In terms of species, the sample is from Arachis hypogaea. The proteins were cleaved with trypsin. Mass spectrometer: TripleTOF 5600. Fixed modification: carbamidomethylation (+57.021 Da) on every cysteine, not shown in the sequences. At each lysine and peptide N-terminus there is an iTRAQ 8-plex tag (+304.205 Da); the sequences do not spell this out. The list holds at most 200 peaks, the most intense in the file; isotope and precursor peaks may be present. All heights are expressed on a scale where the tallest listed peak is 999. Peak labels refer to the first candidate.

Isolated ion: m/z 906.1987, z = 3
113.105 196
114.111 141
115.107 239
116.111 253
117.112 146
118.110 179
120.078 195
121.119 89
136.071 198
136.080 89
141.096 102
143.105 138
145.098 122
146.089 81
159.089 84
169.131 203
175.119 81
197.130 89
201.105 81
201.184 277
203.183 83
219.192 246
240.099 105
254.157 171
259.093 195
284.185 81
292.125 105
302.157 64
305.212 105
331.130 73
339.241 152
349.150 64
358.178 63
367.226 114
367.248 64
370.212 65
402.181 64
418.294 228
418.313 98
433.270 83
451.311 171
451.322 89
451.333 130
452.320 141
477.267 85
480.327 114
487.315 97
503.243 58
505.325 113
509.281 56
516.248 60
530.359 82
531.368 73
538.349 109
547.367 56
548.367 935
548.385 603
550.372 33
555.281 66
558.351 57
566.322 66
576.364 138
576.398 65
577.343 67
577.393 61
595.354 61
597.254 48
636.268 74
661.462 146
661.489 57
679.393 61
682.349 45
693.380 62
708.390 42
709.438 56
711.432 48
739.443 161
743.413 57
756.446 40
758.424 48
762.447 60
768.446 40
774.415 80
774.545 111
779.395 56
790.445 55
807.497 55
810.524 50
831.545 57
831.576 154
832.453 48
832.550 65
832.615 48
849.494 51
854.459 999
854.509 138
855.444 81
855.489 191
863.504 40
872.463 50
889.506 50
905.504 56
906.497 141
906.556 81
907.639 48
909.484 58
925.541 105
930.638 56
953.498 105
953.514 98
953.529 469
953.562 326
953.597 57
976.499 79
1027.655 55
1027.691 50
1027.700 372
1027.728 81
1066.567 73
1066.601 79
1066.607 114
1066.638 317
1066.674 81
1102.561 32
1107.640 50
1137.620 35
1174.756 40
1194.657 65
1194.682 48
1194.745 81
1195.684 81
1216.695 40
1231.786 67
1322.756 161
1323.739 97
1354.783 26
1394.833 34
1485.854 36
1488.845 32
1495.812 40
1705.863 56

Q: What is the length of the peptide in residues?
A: Its length is 19 residues.

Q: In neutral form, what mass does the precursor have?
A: In daltons, 2715.574, from (m/z − 1.00728) × 3.

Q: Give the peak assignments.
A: y1 = 451.322, y2 = 548.367, y3 = 661.462, y4 = 774.545, y5 = 831.576, y6 = 930.638, y7 = 1027.700, y8 = 1174.756, y9 = 1231.786, y10 = 1394.833, b1 = 418.294, b2 = 505.325, b3 = 576.364, b4 = 739.443, b5 = 854.459, b6 = 953.529, b7 = 1066.607, b8 = 1194.657, b9 = 1322.756, b2-H2O = 487.315, b3-H2O = 558.351, a6 = 925.541, internal QYG = 349.150, internal LQQ = 370.212, intact tag = 305.212, reporter ion = 113.105, reporter ion = 114.111, reporter ion = 115.107, reporter ion = 116.111, reporter ion = 117.112, reporter ion = 118.110, reporter ion = 121.119

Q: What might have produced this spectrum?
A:
  LSAYDVLQQYGFPVGLLPK | 0.99

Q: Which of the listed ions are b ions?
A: b1, b2, b3, b4, b5, b6, b7, b8 and b9.

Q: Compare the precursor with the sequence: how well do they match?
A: The calculated m/z equals 906.1893; accordingly, the error equals +10.4 ppm.

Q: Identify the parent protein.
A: DUF538 family protein (Ahy_A02g005887, A0A445E869), residues 35 to 53; number of other genes with the same peptide: 1.

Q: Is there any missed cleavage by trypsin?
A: No site was missed.